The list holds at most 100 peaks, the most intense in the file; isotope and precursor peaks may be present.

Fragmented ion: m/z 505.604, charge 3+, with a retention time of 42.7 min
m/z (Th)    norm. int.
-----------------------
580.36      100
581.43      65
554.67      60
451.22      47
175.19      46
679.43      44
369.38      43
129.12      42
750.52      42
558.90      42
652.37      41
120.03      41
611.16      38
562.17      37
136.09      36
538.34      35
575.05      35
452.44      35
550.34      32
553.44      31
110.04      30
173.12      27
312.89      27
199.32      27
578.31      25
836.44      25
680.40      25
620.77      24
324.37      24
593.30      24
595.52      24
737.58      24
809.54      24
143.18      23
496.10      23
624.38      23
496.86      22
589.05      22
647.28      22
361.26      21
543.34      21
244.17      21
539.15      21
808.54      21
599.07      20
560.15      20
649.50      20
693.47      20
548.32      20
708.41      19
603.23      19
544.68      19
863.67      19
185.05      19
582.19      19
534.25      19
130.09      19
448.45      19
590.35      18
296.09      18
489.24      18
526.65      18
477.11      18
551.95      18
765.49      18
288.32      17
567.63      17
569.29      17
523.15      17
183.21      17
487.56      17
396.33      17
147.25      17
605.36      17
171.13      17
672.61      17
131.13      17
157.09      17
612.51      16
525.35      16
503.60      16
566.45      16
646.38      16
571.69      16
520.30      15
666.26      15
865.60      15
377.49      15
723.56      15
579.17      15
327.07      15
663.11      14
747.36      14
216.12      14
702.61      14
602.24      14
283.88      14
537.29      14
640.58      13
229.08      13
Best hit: VASHQELAVEYLR, very high, 99%
Modifications: none; Chemical formula: C67H107N19O21; Calculated mass: 1513.7889 Da; Explained intensity: 22%; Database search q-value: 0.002; Order not shown by the fragments: S3-E6
Ion assignments: 110.04 = H immonium; 136.09 = Y immonium; 143.18 = a(2); 171.13 = b(2); 175.19 = y(1); 288.32 = y(2); 451.22 = y(3); 580.36 = y(4); 652.37 = b(6); 679.43 = y(5); 680.40 = y(5) isotope; 708.41 = y(12) 2+; 750.52 = y(6); 765.49 = b(7); 836.44 = b(8)

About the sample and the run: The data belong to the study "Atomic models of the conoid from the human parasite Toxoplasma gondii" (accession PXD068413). The sample was sourced from Toxoplasma gondii. Enzyme: trypsin. Instrument: Orbitrap Eclipse. MS2 resolution: low (0.5 m/z tolerance).